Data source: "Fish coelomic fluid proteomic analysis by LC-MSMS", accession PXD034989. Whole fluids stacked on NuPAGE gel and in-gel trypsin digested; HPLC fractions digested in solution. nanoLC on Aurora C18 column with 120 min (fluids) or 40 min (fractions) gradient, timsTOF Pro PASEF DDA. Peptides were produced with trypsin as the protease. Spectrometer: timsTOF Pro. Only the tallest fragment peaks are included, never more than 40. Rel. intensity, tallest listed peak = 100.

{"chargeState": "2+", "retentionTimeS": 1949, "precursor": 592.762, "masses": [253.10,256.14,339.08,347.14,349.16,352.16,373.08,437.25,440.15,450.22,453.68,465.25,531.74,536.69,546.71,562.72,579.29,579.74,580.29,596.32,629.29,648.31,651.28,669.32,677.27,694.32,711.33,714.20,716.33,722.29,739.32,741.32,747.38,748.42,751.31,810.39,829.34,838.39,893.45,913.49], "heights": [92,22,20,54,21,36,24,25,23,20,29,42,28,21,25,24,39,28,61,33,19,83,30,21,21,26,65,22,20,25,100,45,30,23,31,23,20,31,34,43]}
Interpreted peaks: 347.14 is y3 +PAC[+57.0215]; 253.10 is b2 +DH; 352.16 is b3 +V; 465.25 is b4 +I; 579.29 is b5 +N; 739.32 is b6 +C[+57.0215]; 838.39 is b7 +V; 722.29 is b6-NH3; 437.25 is a4; 711.33 is a6; 810.39 is a7
Candidate peptides:
1. DHVINC[+57.0215]VPAC[+57.0215] | near certain, 99%
Modifications: carbamidomethylation on C6 and carbamidomethylation on C10
Formula: C48H77N15O16S2
Source protein: Complement component 8, gamma polypeptide (c8g, A0A8D0CQZ6)
Location: 211-220
Neutral mass: 1183.509 Da
Order not shown by the fragments: D1-H2, P8-C10